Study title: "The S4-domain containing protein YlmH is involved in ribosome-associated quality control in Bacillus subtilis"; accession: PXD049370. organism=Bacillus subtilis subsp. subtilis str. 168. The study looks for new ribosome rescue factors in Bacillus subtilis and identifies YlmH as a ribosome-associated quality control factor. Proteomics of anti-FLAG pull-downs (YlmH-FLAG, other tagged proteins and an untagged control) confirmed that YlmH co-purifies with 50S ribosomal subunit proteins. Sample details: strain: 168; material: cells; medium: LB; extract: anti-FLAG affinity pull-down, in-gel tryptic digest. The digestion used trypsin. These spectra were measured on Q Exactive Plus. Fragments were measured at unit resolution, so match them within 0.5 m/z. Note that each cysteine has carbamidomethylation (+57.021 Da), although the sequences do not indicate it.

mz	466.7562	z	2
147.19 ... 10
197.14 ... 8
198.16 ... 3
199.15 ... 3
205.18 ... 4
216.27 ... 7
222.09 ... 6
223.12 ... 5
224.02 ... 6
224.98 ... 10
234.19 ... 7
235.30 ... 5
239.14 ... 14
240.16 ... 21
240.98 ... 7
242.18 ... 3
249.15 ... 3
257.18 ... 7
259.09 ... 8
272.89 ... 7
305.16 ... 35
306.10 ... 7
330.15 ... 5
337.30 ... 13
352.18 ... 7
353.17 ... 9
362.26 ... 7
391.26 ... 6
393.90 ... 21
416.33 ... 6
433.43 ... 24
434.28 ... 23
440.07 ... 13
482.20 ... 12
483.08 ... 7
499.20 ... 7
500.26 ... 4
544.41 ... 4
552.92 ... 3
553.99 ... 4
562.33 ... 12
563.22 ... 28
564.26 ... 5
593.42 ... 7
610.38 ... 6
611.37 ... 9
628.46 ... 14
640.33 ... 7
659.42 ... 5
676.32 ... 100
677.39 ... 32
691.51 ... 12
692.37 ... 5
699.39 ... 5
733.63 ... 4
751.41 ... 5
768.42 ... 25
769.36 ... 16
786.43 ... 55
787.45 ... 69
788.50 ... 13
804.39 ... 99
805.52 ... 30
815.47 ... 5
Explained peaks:
* 147.19 = y1
* 234.19 = y2
* 305.16 = y3
* 563.22 = y5
* 676.32 = y6
* 804.39 = y7
* 257.18 = b2
* 499.20 = b4
* 628.46 = b5
* 699.39 = b6
* 786.43 = b7
* 659.42 = y6-NH3
* 239.14 = b2-H2O
* 240.16 = b2-NH3
* 352.18 = b3-H2O
* 353.17 = b3-NH3
* 482.20 = b4-NH3
* 610.38 = b5-H2O
* 611.37 = b5-NH3
* 768.42 = b7-H2O
* 393.90 = b7++ or y7-H2O++
* 564.26 = y5 iso1
* 677.39 = y6 iso1
* 805.52 = y7 iso1
First choice: KQLEEASK (0.99)
Formula: C39H69N11O15 | Error: +0.4 ppm | Explained intensity: 61% | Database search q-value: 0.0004 | Protein: Cell cycle protein GpsB (gpsB, P0CI74) | Location: 60-67 | Taxon: Bacillus subtilis | Neutral mass: 931.498 Da